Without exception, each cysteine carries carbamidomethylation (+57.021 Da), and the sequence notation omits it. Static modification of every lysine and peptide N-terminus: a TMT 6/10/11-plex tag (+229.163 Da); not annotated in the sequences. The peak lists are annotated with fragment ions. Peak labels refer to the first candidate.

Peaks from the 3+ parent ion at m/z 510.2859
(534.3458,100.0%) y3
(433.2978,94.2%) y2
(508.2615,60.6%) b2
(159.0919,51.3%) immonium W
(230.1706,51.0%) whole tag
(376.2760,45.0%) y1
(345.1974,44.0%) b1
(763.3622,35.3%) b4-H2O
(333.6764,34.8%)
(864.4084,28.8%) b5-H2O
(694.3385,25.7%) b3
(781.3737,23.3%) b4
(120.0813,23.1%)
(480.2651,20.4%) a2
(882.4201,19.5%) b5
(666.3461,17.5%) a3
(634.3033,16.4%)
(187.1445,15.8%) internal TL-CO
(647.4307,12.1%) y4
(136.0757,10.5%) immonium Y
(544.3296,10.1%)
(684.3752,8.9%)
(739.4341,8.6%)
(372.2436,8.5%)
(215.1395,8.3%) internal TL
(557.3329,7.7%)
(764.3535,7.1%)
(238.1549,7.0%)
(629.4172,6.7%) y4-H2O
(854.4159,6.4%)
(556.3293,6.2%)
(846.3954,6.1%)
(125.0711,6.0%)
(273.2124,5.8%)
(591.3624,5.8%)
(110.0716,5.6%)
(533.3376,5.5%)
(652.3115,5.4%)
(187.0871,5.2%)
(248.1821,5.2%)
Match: DYWSTLTGK
Posterior probability: 0.99
Mods: only the fixed ones; Calculated mass: 1527.8339 Da; Share of listed intensity explained: 77%; Cleavages seen: 8 of 8; Organism: Felis catus; Measured neutral mass: 1527.836 Da; Order not fixed by the main ion series: none

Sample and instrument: Biological source: Felis catus. Sample details: material: serum. Digestion was done with trypsin. Spectra from Q Exactive.